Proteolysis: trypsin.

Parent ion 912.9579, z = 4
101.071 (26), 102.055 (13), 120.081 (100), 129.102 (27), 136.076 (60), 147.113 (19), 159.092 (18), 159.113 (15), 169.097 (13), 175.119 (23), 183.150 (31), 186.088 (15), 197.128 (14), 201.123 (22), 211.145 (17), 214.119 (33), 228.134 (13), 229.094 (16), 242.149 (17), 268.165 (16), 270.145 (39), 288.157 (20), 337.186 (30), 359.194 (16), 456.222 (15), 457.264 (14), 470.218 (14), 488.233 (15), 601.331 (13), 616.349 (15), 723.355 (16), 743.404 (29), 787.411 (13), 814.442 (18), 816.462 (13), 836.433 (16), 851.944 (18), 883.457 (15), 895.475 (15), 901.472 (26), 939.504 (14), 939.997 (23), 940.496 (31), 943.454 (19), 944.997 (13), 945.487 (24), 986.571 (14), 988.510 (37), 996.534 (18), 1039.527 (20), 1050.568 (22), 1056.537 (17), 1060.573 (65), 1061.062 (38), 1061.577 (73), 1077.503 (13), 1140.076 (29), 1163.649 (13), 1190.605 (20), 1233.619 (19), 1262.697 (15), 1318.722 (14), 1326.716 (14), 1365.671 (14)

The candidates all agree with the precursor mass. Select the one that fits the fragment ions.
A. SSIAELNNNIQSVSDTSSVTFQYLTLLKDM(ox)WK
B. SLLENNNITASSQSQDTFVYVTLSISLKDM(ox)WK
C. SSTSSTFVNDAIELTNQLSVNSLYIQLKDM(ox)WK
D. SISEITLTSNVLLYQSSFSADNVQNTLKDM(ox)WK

The answer is A.

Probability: 99%
Peak identities: 147.113 y1, 723.355 y5, 836.433 y6, 1050.568 y8, 1163.649 y9, 1326.716 y10, 851.944 y13++, 901.472 y14++, 601.331 y14+++, 944.997 y15++, 988.510 y16++, 1140.076 y19++, 288.157 b3, 359.194 b4, 488.233 b5, 943.454 b9, 1056.537 b10, 129.102 y1-H2O, 986.571 y8-CH4SO, 270.145 b3-H2O, 470.218 b5-H2O, 456.222 internal LNNN, 101.071 imm(Q), 102.055 imm(E), 120.081 imm(F), 136.076 imm(Y), 159.092 imm(W)